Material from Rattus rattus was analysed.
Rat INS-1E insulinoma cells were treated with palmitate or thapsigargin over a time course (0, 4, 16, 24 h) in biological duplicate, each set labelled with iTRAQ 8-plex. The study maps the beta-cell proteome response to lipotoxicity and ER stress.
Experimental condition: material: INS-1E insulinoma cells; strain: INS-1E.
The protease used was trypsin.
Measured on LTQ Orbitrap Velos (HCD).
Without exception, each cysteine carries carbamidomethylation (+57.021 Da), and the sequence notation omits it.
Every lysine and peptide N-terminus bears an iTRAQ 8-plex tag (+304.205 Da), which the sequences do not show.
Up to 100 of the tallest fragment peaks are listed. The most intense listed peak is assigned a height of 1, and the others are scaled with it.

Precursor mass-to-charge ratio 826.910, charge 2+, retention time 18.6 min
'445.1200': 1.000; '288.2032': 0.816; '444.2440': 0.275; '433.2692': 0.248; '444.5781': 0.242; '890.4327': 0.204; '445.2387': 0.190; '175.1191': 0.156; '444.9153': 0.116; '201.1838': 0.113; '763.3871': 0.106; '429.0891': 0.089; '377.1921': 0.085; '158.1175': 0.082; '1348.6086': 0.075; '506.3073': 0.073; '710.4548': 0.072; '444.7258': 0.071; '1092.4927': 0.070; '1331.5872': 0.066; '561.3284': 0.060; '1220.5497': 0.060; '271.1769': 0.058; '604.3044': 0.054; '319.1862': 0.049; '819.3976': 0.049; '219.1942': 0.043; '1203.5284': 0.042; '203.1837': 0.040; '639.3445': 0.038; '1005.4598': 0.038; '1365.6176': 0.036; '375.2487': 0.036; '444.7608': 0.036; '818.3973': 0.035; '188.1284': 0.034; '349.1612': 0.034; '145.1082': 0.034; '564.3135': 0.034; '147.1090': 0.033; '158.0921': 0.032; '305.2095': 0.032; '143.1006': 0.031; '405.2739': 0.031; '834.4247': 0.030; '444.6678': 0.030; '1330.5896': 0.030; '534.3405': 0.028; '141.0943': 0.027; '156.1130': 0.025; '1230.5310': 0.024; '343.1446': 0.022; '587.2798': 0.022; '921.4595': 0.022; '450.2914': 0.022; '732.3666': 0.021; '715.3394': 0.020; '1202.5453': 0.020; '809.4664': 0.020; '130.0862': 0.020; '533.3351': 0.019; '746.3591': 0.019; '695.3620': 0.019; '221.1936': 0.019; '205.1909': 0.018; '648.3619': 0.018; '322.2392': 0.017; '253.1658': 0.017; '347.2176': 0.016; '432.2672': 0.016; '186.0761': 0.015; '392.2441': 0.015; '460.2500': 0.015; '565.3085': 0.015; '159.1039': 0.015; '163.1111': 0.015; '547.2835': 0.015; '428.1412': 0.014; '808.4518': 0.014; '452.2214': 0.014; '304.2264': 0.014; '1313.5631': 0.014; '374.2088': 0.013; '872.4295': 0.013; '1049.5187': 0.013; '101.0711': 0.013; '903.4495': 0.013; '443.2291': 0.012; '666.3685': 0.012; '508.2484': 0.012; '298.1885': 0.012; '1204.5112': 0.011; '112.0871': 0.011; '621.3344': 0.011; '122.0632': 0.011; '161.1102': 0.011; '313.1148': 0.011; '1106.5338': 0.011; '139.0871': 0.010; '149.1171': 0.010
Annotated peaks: [(175.1191, "y1"), (288.2032, "y2"), (460.2500, "y4"), (547.2835, "y5"), (604.3044, "y6"), (732.3666, "y7"), (819.3976, "y8"), (890.4327, "y9"), (1005.4598, "y10"), (1092.4927, "y11"), (1220.5497, "y12"), (433.2692, "b1"), (561.3284, "b2"), (648.3619, "b3"), (763.3871, "b4"), (834.4247, "b5"), (921.4595, "b6"), (1049.5187, "b7"), (1106.5338, "b8"), (1365.6176, "b11"), (158.0921, "y1-NH3"), (271.1769, "y2-NH3"), (443.2291, "y4-NH3"), (587.2798, "y6-NH3"), (715.3394, "y7-NH3"), (872.4295, "y9-H2O"), (1202.5453, "y12-H2O"), (1203.5284, "y12-NH3"), (746.3591, "b4-NH3"), (903.4495, "b6-H2O"), (405.2739, "a1"), (533.3351, "a2"), (818.3973, "precursor-NH3^2"), (101.0711, "imm(Q)"), (112.0871, "imm(R-NH3)"), (305.2095, "tag ion")]
Hits:
  QQSDASQGSGDLR (confidence 99%)
Explained intensity: 40%; Bonds covered: 11 of 12; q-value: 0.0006; Order taken from the database: G10-D11